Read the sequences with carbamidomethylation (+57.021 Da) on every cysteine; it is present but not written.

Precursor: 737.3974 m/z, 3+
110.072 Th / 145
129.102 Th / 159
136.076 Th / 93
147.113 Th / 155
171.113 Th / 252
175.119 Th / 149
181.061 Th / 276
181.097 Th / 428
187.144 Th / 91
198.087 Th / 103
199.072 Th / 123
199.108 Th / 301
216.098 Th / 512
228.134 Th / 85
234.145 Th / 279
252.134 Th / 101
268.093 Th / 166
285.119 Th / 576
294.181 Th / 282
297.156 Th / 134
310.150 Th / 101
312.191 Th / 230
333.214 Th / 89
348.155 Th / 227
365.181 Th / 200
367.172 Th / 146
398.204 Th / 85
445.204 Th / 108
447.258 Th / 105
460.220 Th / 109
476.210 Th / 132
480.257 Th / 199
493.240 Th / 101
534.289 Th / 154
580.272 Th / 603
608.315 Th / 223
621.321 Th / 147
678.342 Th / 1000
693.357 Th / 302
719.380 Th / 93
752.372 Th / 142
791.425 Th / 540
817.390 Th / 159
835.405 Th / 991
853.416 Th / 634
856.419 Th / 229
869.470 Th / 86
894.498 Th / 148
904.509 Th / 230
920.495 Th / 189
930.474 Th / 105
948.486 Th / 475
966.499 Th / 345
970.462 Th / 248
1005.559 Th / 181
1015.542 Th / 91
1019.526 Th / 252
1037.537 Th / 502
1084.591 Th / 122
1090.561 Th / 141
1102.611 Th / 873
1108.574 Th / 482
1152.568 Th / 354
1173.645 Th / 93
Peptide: TAHGIQSGTLAAPTLLGSSNVSK
Certainty: very strong
Mods: none | Chemical formula: C94H160N28O33 | Mass error: +0.1 ppm | Matched intensity: 67% | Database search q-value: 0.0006 | Residues whose order the peaks leave open: T1-H3, S7-G8
Peak annotations: 110.072 (imm. H) | 129.102 (y1-H2O) | 147.113 (y1) | 171.113 (internal GI) | 181.097 (internal PT-H2O) | 198.087 (internal QS-H2O) | 199.108 (internal PT) | 216.098 (internal QS) | 234.145 (y2) | 294.181 (internal PTL-H2O) | 310.150 (b3) | 312.191 (internal PTL) | 333.214 (y3) | 367.172 (b4) | 447.258 (y4) | 480.257 (b5) | 534.289 (y5) | 608.315 (b6) | 621.321 (y6) | 678.342 (y7) | 752.372 (b8) | 791.425 (y8) | 835.405 (b9-H2O) | 853.416 (b9) | 904.509 (y9) | 948.486 (b10-H2O) | 966.499 (b10) | 1005.559 (y10) | 1019.526 (b11-H2O) | 1037.537 (b11) | 1084.591 (y11-H2O) | 1090.561 (b12-H2O) | 1102.611 (y11) | 1108.574 (b12) | 1173.645 (y12)

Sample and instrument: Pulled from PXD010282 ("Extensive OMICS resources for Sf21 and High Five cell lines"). Species in the dataset: Spodoptera frugiperda and Trichoplusia ni. Sample conditions: strain: Sf21; material: cells; extract: tryptic peptides, high pH reversed-phase prefractionated; method: MaxQuant Andromeda peak list, HCD FTMS. Digestion protease: trypsin. Multiply charged fragments may be listed at their singly charged m/z, since the data were charge-deconvoluted.